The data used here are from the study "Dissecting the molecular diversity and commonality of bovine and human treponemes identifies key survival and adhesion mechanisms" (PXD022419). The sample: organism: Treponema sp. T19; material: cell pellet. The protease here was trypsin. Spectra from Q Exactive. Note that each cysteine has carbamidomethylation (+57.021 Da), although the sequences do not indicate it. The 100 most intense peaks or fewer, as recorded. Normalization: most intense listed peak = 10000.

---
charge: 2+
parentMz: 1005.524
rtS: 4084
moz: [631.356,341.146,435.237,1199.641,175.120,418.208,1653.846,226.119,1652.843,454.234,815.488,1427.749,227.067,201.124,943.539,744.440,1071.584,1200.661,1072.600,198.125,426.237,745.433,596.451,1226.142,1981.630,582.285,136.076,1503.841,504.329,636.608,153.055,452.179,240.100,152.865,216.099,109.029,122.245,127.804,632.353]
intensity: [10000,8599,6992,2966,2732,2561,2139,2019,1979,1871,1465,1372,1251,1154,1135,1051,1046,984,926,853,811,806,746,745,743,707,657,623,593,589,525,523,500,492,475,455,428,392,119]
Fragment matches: 136.076 = imm(Y) | 175.120 = y1 | 198.125 = internal PQ-CO | 226.119 = internal PQ | 227.067 = b2-H2O | 341.146 = internal PQD | 418.208 = y3-NH3 | 435.237 = y3 | 582.285 = internal PQDLQ | 631.356 = y5 | 744.440 = y6 | 815.488 = y7 | 943.539 = y8 | 1071.584 = y9 | 1199.641 = y10 | 1427.749 = y12 | 1652.843 = y14 | 1653.846 = y14 iso1
Ranked matches:
1. (+42.01)-SDIPQDLQQQALPVPYR (almost certain)
Elemental formula: C89H140N24O29
Cleavages seen: 10 of 16
Neutral mass: 2009.033 Da
Order taken from the database: S1-I3, P4-Q5, D6-L7, P13-V14, P15-Y16